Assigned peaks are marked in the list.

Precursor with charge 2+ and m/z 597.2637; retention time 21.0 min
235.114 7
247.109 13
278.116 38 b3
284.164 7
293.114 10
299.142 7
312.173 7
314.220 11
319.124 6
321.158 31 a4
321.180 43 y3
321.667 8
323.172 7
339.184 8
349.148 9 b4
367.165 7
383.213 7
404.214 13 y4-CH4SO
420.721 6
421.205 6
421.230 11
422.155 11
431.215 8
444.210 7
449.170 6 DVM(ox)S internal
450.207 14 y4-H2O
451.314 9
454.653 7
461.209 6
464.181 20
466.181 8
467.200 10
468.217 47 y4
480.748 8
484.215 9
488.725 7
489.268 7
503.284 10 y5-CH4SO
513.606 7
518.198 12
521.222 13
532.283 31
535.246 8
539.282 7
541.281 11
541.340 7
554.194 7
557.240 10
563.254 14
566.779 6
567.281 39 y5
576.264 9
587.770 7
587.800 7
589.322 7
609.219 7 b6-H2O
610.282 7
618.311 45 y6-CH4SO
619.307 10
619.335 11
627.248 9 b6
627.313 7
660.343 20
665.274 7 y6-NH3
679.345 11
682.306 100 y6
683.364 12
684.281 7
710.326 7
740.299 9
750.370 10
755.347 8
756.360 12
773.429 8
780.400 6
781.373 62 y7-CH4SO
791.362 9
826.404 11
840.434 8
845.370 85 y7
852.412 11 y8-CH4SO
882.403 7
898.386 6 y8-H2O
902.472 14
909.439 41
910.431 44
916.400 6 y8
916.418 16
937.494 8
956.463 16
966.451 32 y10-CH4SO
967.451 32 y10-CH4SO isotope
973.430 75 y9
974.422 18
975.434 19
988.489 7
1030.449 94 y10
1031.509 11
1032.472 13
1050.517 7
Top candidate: YGGAYDVM(ox)SSK, probability 0.99
Mods: oxidation on M8; Theoretical neutral mass: 1192.5070 Da; Explained intensity: 51%; Cleavages seen: 8 of 10; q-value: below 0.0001; Protein match: Propionyl-CoA carboxylase beta chain, mitochondrial (PCCB, P05166); Position in protein: 435-445; Taxon: Homo sapiens; Peptide ends: one end was not made by the enzyme; Stretches of unproven order: S9-K11

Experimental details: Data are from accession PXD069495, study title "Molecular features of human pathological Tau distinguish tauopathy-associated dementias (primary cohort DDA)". The analysed material came from Homo sapiens. Sample conditions: material: cerebral cortex; clinical group: Alzheimer disease; extract: sarkosyl-insoluble fraction. Digestion was done with trypsin. Acquisition instrument: timsTOF Pro.